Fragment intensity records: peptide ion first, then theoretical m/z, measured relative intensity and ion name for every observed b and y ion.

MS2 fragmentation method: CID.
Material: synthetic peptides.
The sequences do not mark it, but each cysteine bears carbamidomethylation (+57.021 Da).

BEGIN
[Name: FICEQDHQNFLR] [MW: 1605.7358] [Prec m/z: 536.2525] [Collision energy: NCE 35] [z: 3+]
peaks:
peak 175.119 1 <y1>
peak 218.139 1 <y3++>
peak 261.160 5 <b2>
peak 275.161 1 <y4++>
peak 288.203 1 <y2>
peak 339.190 1 <y5++>
peak 407.720 1 <y6++>
peak 421.190 2 <b3>
peak 465.233 2 <y7++>
peak 529.262 1 <y8++>
peak 549.314 1 <y4>
peak 550.233 1 <b4>
peak 586.743 1 <b9++>
peak 593.784 6 <y9++>
peak 660.277 1 <b10++>
peak 673.799 100 <y10++>
peak 677.373 1 <y5>
peak 678.292 1 <b5>
peak 730.341 5 <y11++>
peak 793.319 1 <b6>
peak 814.432 1 <y6>
peak 929.459 1 <y7>
peak 930.377 1 <b7>
peak 1057.517 1 <y8>
peak 1058.436 1 <b8>
peak 1172.479 1 <b9>
END

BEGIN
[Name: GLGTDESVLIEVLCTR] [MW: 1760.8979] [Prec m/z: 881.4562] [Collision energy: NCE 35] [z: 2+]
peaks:
peak 276.167 3 <y2>
peak 329.182 1 <b4>
peak 436.197 42 <y3>
peak 444.209 3 <b5>
peak 502.284 1 <y8++>
peak 549.281 42 <y4>
peak 573.251 4 <b6>
peak 595.334 4 <y10++>
peak 648.350 41 <y5>
peak 660.284 3 <b7>
peak 717.369 1 <y12++>
peak 759.352 17 <b8>
peak 767.893 1 <y13++>
peak 777.392 100 <y6>
peak 796.403 2 <y14++>
peak 852.945 2 <y15++>
peak 872.436 18 <b9>
peak 890.476 59 <y7>
peak 985.520 27 <b10>
peak 1003.560 90 <y8>
peak 1102.629 22 <y9>
peak 1114.563 12 <b11>
peak 1189.661 24 <y10>
peak 1213.631 19 <b12>
peak 1318.703 11 <y11>
peak 1326.715 21 <b13>
peak 1433.730 7 <y12>
peak 1486.746 3 <b14>
peak 1534.778 1 <y13>
peak 1587.793 2 <b15>
peak 1591.800 1 <y14>
END

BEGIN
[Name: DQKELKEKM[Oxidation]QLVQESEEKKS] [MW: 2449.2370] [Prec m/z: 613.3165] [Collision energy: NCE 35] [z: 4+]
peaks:
peak 181.624 2 <y3++>
peak 207.447 1 <y5+++>
peak 234.145 9 <y2>
peak 236.457 1 <y6+++>
peak 244.093 15 <b2>
peak 246.145 3 <y4++>
peak 248.141 1 <b6+++>
peak 251.119 1 <b4++>
peak 279.471 2 <y7+++>
peak 291.156 1 <b7+++>
peak 307.661 1 <b5++>
peak 310.666 3 <y5++>
peak 322.158 2 <y8+++>
peak 333.854 1 <b8+++>
peak 354.182 34 <y6++>
peak 355.180 6 <y9+++>
peak 362.240 11 <y3>
peak 372.188 7 <b3>
peak 382.866 3 <b9+++>
peak 418.703 3 <y7++>
peak 425.552 5 <b10+++>
peak 435.561 1 <y11+++>
peak 436.230 18 <b7++>
peak 463.247 11 <b11+++>
peak 482.733 16 <y8++>
peak 484.573 7 <y12+++>
peak 491.282 21 <y4>
peak 496.269 19 <b12+++>
peak 500.277 25 <b8++>
peak 501.230 26 <b4>
peak 527.271 19 <y13+++>
peak 532.267 10 <y9++>
peak 538.956 22 <b13+++>
peak 570.286 20 <y14+++>
peak 573.795 3 <b9++>
peak 588.809 34 <y10++>
peak 612.984 1 <y15+++>
peak 614.314 2 <b5>
peak 620.325 10 <y5>
peak 637.824 7 <b10++>
peak 650.679 45 <y16+++>
peak 652.838 15 <y11++>
peak 653.995 12 <b16+++>
peak 693.693 40 <y17+++>
peak 694.366 43 <b11++>
peak 697.009 17 <b17+++>
peak 707.357 43 <y6>
peak 726.356 27 <y12++>
peak 736.391 100 <y18+++>
peak 739.707 25 <b18+++>
peak 742.409 15 <b6>
peak 743.900 32 <b12++>
peak 779.077 5 <y19+++>
peak 790.403 11 <y13++>
peak 807.930 11 <b13++>
peak 836.400 31 <y7>
peak 854.925 7 <y14++>
peak 871.452 6 <b7>
peak 872.451 30 <b14++>
peak 915.967 6 <b15++>
peak 964.458 19 <y8>
peak 975.514 3 <y16++>
peak 980.488 10 <b16++>
peak 999.547 4 <b8>
peak 1040.036 2 <y17++>
peak 1045.010 22 <b17++>
peak 1063.527 4 <y9>
peak 1109.057 5 <b18++>
peak 1146.582 1 <b9>
peak 1176.611 1 <y10>
peak 1274.641 1 <b10>
peak 1304.669 1 <y11>
peak 1387.725 1 <b11>
peak 1486.793 1 <b12>
END

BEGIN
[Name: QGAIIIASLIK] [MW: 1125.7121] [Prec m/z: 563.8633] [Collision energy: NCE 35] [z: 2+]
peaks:
peak 186.087 4 <b2>
peak 257.124 15 <b3>
peak 260.197 7 <y2>
peak 266.179 1 <y5++>
peak 370.208 16 <b4>
peak 373.281 6 <y3>
peak 379.263 2 <y7++>
peak 460.313 27 <y4>
peak 471.323 3 <y9++>
peak 483.293 10 <b5>
peak 531.350 63 <y5>
peak 596.377 3 <b6>
peak 644.434 100 <y6>
peak 667.414 6 <b7>
peak 754.446 1 <b8>
peak 757.518 80 <y7>
peak 867.530 8 <b9>
peak 870.602 35 <y8>
peak 941.639 5 <y9>
peak 980.614 12 <b10>
peak 998.661 5 <y10>
END

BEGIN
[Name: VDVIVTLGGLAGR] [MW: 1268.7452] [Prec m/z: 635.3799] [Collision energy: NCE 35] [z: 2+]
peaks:
peak 215.103 2 <b2>
peak 232.140 13 <y2>
peak 303.178 15 <y3>
peak 314.171 11 <b3>
peak 322.198 1 <y7++>
peak 372.722 1 <y8++>
peak 416.262 10 <y4>
peak 422.256 1 <y9++>
peak 427.255 17 <b4>
peak 473.283 45 <y5>
peak 478.798 1 <y10++>
peak 526.324 23 <b5>
peak 528.332 7 <y11++>
peak 530.305 100 <y6>
peak 585.846 1 <y12++>
peak 627.371 4 <b6>
peak 643.389 19 <y7>
peak 740.455 36 <b7>
peak 744.436 53 <y8>
peak 797.477 22 <b8>
peak 843.505 36 <y9>
peak 854.498 7 <b9>
peak 956.589 11 <y10>
peak 967.582 13 <b10>
peak 1038.619 18 <b11>
peak 1055.657 3 <y11>
peak 1095.641 3 <b12>
peak 1170.684 1 <y12>
END

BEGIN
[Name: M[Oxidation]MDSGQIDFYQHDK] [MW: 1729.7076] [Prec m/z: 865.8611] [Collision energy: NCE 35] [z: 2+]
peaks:
peak 262.140 6 <y2>
peak 279.083 8 <b2>
peak 394.110 15 <b3>
peak 399.199 20 <y3>
peak 481.142 9 <b4>
peak 527.257 16 <y4>
peak 533.254 1 <y8++>
peak 538.164 4 <b5>
peak 597.283 1 <y9++>
peak 666.222 17 <b6>
peak 669.310 32 <y11++>
peak 690.321 45 <y5>
peak 726.823 38 <y12++>
peak 735.295 3 <b12++>
peak 779.306 26 <b7>
peak 792.808 10 <b13++>
peak 837.389 85 <y6>
peak 894.333 28 <b8>
peak 952.416 100 <y7>
peak 1041.402 12 <b9>
peak 1065.500 52 <y8>
peak 1193.559 10 <y9>
peak 1204.465 13 <b10>
peak 1250.580 31 <y10>
peak 1332.524 9 <b11>
peak 1337.612 32 <y11>
peak 1452.639 31 <y12>
peak 1469.582 11 <b12>
peak 1583.679 1 <y13>
peak 1584.609 6 <b13>
END

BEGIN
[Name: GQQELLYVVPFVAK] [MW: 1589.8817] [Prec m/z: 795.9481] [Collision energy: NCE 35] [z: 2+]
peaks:
peak 314.146 2 <b3>
peak 317.218 2 <y3>
peak 380.242 1 <y7++>
peak 443.188 4 <b4>
peak 464.287 2 <y4>
peak 518.315 1 <y9++>
peak 556.273 14 <b5>
peak 561.340 81 <y5>
peak 639.379 1 <y11++>
peak 660.408 74 <y6>
peak 669.357 43 <b6>
peak 703.408 7 <y12++>
peak 759.476 53 <y7>
peak 767.437 2 <y13++>
peak 832.420 28 <b7>
peak 922.540 100 <y8>
peak 931.488 52 <b8>
peak 1030.557 61 <b9>
peak 1035.624 45 <y9>
peak 1127.609 1 <b10>
peak 1148.708 12 <y10>
peak 1274.678 3 <b11>
peak 1277.750 6 <y11>
peak 1373.746 11 <b12>
peak 1405.809 3 <y12>
peak 1444.783 3 <b13>
END

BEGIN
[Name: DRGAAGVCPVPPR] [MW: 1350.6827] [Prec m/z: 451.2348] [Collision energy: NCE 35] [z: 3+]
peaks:
peak 165.082 1 <b3++>
peak 175.119 2 <y1>
peak 185.116 2 <y3++>
peak 200.601 1 <b4++>
peak 236.119 1 <b5++>
peak 264.630 1 <b6++>
peak 272.135 2 <b2>
peak 272.172 2 <y2>
peak 283.176 30 <y5++>
peak 314.164 4 <b7++>
peak 329.157 1 <b3>
peak 363.192 21 <y6++>
peak 369.224 13 <y3>
peak 394.179 100 <b8++>
peak 400.194 1 <b4>
peak 412.726 5 <y7++>
peak 442.706 39 <b9++>
peak 468.293 2 <y4>
peak 471.231 1 <b5>
peak 476.755 1 <y9++>
peak 492.240 17 <b10++>
peak 512.274 7 <y10++>
peak 528.253 2 <b6>
peak 565.346 67 <y5>
peak 589.293 1 <b12++>
peak 618.835 2 <y12++>
peak 627.321 17 <b7>
peak 725.376 2 <y6>
peak 787.352 13 <b8>
peak 824.445 1 <y7>
peak 881.466 1 <y8>
peak 884.404 1 <b9>
peak 952.503 1 <y9>
peak 983.473 1 <b10>
END

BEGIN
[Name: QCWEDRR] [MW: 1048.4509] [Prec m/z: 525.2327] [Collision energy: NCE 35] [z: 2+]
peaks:
peak 175.119 17 <y1>
peak 288.148 1 <y4++>
peak 289.096 7 <b2>
peak 331.220 100 <y2>
peak 381.188 5 <y5++>
peak 438.177 4 <b6++>
peak 446.247 17 <y3>
peak 461.203 11 <y6++>
peak 475.176 7 <b3>
peak 575.290 3 <y4>
peak 604.218 4 <b4>
peak 719.245 43 <b5>
peak 761.369 2 <y5>
peak 875.346 9 <b6>
peak 921.400 2 <y6>
END

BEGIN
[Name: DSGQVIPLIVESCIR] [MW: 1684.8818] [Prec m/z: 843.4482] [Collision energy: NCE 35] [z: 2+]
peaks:
peak 260.088 1 <b3>
peak 288.203 2 <y2>
peak 388.146 4 <b4>
peak 448.234 3 <y3>
peak 487.215 17 <b5>
peak 495.276 3 <y8++>
peak 535.266 5 <y4>
peak 600.299 35 <b6>
peak 600.344 35 <y10++>
peak 664.308 14 <y5>
peak 697.352 6 <b7>
peak 713.908 10 <y12++>
peak 742.419 7 <y13++>
peak 763.377 16 <y6>
peak 785.935 21 <y14++>
peak 876.461 7 <y7>
peak 923.520 9 <b9>
peak 989.545 2 <y8>
peak 1022.588 9 <b10>
peak 1086.598 100 <y9>
peak 1151.631 4 <b11>
peak 1199.682 22 <y10>
peak 1238.663 3 <b12>
peak 1298.750 7 <y11>
peak 1398.693 2 <b13>
peak 1426.809 2 <y12>
peak 1483.830 1 <y13>
peak 1511.777 5 <b14>
peak 1570.862 1 <y14>
END